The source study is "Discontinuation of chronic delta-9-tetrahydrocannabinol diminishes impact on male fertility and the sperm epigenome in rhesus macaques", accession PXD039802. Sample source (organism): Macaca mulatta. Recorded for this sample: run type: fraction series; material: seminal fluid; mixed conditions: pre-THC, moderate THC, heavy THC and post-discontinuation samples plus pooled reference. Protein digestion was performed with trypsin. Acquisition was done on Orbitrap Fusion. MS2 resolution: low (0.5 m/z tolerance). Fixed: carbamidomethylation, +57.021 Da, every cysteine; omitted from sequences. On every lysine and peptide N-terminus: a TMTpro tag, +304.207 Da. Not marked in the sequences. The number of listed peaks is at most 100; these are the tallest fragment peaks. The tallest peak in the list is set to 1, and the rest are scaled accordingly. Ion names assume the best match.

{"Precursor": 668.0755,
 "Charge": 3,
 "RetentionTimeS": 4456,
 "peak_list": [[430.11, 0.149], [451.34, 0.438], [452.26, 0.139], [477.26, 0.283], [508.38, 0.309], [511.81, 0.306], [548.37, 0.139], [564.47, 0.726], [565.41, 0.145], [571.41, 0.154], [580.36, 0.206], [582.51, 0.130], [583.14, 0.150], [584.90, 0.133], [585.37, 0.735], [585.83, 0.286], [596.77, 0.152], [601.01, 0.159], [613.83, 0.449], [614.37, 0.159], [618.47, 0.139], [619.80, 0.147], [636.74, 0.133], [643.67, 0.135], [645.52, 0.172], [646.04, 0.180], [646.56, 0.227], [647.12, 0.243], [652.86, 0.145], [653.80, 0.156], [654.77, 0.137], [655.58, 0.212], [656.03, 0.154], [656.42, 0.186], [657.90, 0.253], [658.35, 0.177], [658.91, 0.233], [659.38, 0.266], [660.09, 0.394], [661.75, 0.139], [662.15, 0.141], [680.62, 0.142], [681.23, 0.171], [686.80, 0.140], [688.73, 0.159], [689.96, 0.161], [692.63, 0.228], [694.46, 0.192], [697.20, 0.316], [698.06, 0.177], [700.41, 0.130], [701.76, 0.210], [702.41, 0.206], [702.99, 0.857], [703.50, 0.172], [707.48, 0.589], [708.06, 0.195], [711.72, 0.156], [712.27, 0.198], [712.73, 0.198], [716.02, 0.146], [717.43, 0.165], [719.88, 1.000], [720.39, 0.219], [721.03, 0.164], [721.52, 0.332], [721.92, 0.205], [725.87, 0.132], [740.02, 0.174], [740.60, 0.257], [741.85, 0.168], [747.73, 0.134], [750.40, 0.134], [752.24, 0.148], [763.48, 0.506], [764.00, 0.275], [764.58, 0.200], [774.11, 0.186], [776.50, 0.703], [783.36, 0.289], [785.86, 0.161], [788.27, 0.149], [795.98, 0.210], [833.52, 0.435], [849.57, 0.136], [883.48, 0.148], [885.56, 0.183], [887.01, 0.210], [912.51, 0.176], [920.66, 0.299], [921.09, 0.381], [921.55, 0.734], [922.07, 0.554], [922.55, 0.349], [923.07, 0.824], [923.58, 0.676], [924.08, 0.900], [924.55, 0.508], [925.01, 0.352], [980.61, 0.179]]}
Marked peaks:
451.34  y1 +K
564.47  y2 +L
776.50  y4 +PD
833.52  y5 +G
980.61  y6 +F
763.48  y8 2+ +KL
477.26  b2 +GD
511.81  b4 2+ +KL
585.37  b5 2+ +F
613.83  b6 2+ +G
719.88  b8 2+ +PD
452.26  y1 isotope
565.41  y2 isotope
Proposed peptides:
* GDKLFGPDLK	0.99
Elemental formula: C74[13C]21H155N15[15N]6O24 | Precursor mass error: -1.7 ppm | Explained intensity: 22% | Bonds covered: 6 of 9 | Neutral mass: 2001.205 Da | Order taken from the database: G1-D2, K3-L4, P7-D8